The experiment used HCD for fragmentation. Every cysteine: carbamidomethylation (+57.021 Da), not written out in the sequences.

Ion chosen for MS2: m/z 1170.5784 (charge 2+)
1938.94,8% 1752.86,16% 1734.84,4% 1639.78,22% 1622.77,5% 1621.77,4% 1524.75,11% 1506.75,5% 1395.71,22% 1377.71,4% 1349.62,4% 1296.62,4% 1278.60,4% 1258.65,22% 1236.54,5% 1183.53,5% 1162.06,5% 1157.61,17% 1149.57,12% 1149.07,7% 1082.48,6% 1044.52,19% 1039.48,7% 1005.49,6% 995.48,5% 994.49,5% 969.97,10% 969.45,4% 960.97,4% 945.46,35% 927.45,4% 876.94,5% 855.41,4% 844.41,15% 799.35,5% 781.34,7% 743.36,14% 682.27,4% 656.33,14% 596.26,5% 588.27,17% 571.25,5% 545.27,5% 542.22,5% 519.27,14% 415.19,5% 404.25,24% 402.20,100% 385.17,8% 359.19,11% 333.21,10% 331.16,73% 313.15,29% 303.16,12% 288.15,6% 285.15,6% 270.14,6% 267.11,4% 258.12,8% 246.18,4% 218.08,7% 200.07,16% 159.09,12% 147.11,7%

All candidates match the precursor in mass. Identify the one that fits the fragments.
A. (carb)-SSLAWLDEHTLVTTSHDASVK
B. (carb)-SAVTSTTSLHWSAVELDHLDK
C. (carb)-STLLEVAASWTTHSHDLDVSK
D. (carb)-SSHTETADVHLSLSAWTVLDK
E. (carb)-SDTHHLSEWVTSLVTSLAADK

Answer A: (carb)-SSLAWLDEHTLVTTSHDASVK. Compare the matched b and y ions: 26 for A, 4 for B, 2 for C, 2 for D and 1 for E.

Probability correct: 99%
Annotation: 147.11 y1 | 246.18 y2 | 333.21 y3 | 404.25 y4 | 519.27 y5 | 656.33 y6 | 743.36 y7 | 844.41 y8 | 945.46 y9 | 1044.52 y10 | 1157.61 y11 | 1258.65 y12 | 1395.71 y13 | 1524.75 y14 | 1639.78 y15 | 1752.86 y16 | 876.94 y16^2 | 1938.94 y17 | 969.97 y17^2 | 1005.49 y18^2 | 218.08 b2 | 331.16 b3 | 402.20 b4 | 588.27 b5 | 1082.48 b9 | 1183.53 b10 | 1296.62 b11 | 927.45 y9-18 | 1377.71 y13-18 | 1506.75 y14-18 | 1621.77 y15-18 | 1622.77 y15-17 | 1734.84 y16-18 | 960.97 y17-18^2 | 200.07 b2-18 | 313.15 b3-18 | 1278.60 b11-18 | 303.16 a3 | 1162.06 parent-17^2 | 258.12 internal-AW | 267.11 internal-EH | 415.19 internal-WLD | 159.09 imm. W